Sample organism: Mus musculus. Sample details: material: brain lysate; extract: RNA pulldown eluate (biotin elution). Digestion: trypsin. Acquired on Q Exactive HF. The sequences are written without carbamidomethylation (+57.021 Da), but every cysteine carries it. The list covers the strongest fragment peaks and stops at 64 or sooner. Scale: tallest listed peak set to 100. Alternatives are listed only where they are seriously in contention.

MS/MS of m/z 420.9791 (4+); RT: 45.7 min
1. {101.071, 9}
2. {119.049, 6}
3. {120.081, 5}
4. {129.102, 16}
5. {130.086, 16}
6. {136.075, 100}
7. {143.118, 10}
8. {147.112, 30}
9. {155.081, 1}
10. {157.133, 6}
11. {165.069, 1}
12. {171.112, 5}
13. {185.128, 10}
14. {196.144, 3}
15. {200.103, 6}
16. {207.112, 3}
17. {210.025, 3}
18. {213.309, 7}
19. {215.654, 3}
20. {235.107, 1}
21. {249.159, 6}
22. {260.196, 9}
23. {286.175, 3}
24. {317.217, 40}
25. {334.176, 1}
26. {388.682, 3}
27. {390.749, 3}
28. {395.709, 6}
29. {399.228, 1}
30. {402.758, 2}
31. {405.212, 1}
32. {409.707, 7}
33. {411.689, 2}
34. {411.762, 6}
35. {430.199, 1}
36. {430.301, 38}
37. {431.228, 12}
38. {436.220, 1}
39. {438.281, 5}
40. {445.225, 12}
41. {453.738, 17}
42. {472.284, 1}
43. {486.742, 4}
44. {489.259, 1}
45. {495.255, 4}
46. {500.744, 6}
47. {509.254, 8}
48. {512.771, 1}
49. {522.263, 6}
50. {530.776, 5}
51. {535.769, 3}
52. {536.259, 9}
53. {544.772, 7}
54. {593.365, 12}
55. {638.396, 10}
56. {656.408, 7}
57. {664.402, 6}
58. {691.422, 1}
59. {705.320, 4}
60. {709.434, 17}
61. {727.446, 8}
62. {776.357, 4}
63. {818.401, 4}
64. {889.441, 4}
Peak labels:
y_1: 147.11
y_2: 260.20
y_3: 317.22
y_4: 430.30
y_4^2: 215.65
y_5: 593.37
y_6: 664.40
b_6: 705.32
b_7: 818.40
b_7^2: 409.71
b_8: 889.44
b_8^2: 445.23
b_9^2: 509.25
b_10^2: 544.77
y_1-18: 129.10
y_1-17: 130.09
b_8-18^2: 436.22
b_9-17^2: 500.74
b_10-18^2: 535.77
b_10-17^2: 536.26
int. IG-28: 143.12
int. IA-28: 157.13
int. IG: 171.11
int. IA: 185.13
int. AQ: 200.10
int. AY-28: 207.11
int. AY: 235.11
int. YIG: 334.18
int. AYIG: 405.21
imm. Q: 101.07
imm. Y: 136.08
Potential peptides:
#1 M(ox)KDKGEIAQAYIGLK - 0.99
Molecular formula: C74H125N19O23S; Theoretical neutral mass: 1679.8916 Da; Mass error: -2.6 ppm; Share of listed intensity explained: 70%; From protein: Unconventional myosin-Va (Myo5a, Q99104); Location: 1302-1316; Order not shown by the fragments: M1-E6